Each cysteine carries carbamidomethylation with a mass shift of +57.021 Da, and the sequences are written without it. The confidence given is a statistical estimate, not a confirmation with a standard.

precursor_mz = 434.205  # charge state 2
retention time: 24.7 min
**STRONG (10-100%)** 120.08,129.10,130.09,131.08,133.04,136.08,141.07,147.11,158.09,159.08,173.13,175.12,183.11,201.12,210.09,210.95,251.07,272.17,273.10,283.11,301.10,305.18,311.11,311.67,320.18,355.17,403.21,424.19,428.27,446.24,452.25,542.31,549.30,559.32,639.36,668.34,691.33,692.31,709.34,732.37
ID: GTCPFGTK
Confidence: 99%
PTMs: only the fixed ones
Monoisotopic mass: 866.3956 Da
Intensity explained: 46%
Bonds covered: 5 of 7
Taxon: Aspergillus oryzae
Assigned peaks: 549.30 -> y5, 133.04 -> imm C(cam), 709.34 -> y6, 131.08 -> a2, 159.08 -> b2, 305.18 -> y3, 301.10 -> b3-H2O, 129.10 -> y1-H2O, 147.11 -> y1, 120.08 -> imm F, 130.09 -> y1-NH3, 452.25 -> y4, 141.07 -> b2-H2O, 355.17 -> y6²⁺, 692.31 -> y6-NH3, 691.33 -> y6-H2O

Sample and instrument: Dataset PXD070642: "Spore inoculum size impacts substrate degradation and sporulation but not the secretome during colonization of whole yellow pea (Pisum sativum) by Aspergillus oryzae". Species listed for the study: Lathyrus oleraceus and Aspergillus oryzae RIB40. Sample conditions: material: aqueous extract of colonized pea; time: 7 days; medium: whole yellow pea (solid-state fermentation). Digestion enzyme: trypsin. Source instrument: Orbitrap Exploris 480.